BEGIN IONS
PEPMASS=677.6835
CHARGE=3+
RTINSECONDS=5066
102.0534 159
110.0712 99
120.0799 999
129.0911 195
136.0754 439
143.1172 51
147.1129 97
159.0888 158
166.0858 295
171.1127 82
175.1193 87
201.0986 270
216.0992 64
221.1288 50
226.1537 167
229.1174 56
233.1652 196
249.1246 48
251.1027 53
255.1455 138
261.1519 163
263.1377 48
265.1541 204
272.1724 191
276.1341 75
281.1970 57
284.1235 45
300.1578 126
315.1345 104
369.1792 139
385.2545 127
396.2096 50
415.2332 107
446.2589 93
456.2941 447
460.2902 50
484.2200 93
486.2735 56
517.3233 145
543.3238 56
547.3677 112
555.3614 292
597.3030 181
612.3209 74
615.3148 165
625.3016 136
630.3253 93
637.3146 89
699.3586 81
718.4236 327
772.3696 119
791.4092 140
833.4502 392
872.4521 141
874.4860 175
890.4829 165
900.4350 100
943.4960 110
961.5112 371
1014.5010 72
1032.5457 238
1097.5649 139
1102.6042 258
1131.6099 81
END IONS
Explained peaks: 120.08 = imm(F), 136.08 = imm(Y), 143.12 = internal VA-CO, 159.09 = imm(W), 171.11 = internal VA, 175.12 = y1, 229.12 = internal DI, 255.15 = y2-NH3, 263.14 = internal YV, 272.17 = y2, 276.13 = internal FQ, 385.25 = y3, 456.29 = y4, 555.36 = y5, 597.30 = a5, 625.30 = b5, 718.42 = y6, 772.37 = b6, 833.45 = y7, 900.44 = b7, 943.50 = y8-H2O, 961.51 = y8, 1032.55 = y9, 1131.61 = y10
Potential peptides:
1) LWN[Ammonia-loss]DIFQVAQDYVALPR - 0.65
2) other - 0.35
Neutral mass: 2030.029 Da

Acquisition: The enzyme used for digestion was trypsin.